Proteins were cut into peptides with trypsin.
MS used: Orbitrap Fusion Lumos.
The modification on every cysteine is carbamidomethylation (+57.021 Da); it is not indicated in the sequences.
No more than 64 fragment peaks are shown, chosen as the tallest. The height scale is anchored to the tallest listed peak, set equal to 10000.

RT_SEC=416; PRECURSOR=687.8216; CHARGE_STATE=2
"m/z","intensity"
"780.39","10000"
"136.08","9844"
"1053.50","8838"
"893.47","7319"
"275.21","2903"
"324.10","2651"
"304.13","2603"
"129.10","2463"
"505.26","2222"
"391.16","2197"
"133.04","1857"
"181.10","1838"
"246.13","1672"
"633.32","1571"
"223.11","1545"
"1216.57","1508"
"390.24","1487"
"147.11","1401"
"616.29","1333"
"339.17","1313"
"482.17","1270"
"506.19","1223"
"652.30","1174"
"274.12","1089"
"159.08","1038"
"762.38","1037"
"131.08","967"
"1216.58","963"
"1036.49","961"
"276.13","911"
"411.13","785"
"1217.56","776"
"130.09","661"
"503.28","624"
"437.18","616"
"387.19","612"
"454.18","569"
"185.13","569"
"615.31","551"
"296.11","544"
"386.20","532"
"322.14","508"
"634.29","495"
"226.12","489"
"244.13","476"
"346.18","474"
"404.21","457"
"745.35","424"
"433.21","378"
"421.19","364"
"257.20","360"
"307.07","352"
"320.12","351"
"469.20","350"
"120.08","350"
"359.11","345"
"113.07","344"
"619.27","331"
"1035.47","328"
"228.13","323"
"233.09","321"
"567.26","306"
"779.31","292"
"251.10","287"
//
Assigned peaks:
- Imm-F, 120.08
- y1-H2O+, 129.10
- y1-NH3+, 130.09
- a2+, 131.08
- Imm-C(cam), 133.04
- Imm-Y, 136.08
- y1+, 147.11
- b2+, 159.08
- int. SY-CO, 223.11
- int. SY-H2O, 233.09
- int. DK, 244.13
- int. CI-CO, 246.13
- int. SY, 251.10
- y2-H2O+, 257.20
- int. CI, 274.12
- y2+, 275.21
- int. FQ, 276.13
- int. YC-CO, 296.11
- b3-H2O+, 304.13
- b3+, 322.14
- int. YC, 324.10
- y3+, 390.24
- int. FQD, 391.16
- int. SYC, 411.13
- int. CIF, 421.19
- int. YCI, 437.18
- a4+, 454.18
- b4+, 482.17
- y4+, 505.26
- int. FQDD, 506.19
- y5-H2O+, 615.31
- y5-NH3+, 616.29
- y5+, 633.32
- y10++, 652.30
- y6-H2O+, 762.38
- y6+, 780.39
- y7+, 893.47
- y8+, 1053.50
- y9+, 1216.57
Peptide: ASYCIFQDDKK
Assignment confidence: 0.99
Other contenders: none
Modified residues: only the fixed ones
Formula: C60H91N15O20S